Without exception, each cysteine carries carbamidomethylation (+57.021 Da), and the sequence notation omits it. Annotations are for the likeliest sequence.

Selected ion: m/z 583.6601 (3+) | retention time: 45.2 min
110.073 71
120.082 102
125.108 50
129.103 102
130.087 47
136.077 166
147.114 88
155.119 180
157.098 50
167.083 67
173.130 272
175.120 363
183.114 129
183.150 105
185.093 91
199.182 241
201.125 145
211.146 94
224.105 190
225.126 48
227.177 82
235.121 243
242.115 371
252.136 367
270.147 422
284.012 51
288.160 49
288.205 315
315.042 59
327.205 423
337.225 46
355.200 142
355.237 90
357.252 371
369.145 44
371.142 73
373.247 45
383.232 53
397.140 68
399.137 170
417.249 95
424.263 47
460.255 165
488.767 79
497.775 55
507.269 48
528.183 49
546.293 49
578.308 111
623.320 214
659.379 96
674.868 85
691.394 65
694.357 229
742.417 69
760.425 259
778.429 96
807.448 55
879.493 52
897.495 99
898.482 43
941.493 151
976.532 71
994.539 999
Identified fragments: 175.120 (y1 +R) | 288.205 (y2 +L) | 417.249 (y3 +E) | 546.293 (y4 +E) | 659.379 (y5 +L) | 760.425 (y6 +T) | 897.495 (y7 +H) | 994.539 (y8 +P) | 497.775 (y8++) | 674.868 (y12++) | 201.125 (b2 +LS) | 288.160 (b3 +S) | 742.417 (y6-H2O) | 976.532 (y8-H2O) | 488.767 (y8-H2O++) | 183.114 (b2-H2O) | 270.147 (b3-H2O) | 383.232 (b4-H2O) | 173.130 (a2) | 157.098 (int PS-CO) | 167.083 (int PS-H2O) | 183.150 (int IP-CO) | 185.093 (int PS) | 211.146 (int IP) | 224.105 (int PSG-H2O) | 235.121 (int PH) | 242.115 (int PSG) | 355.200 (int IPSG) | 110.073 (immonium H)
What it could be: {"LSSIPSGLPHTLEELR": 0.99}
PTMs: none
Theoretical neutral mass: 1747.9468 Da
Precursor mass error: +6.6 ppm
Matched intensity: 55%
From protein: Leucine-rich repeat transmembrane protein FLRT1 (FLRT1, Q9NZU1)
Order not fixed by the main ion series: L1-S2, P5-L8

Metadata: Sampled organism(s): Homo sapiens. Precursor fragmentation: HCD.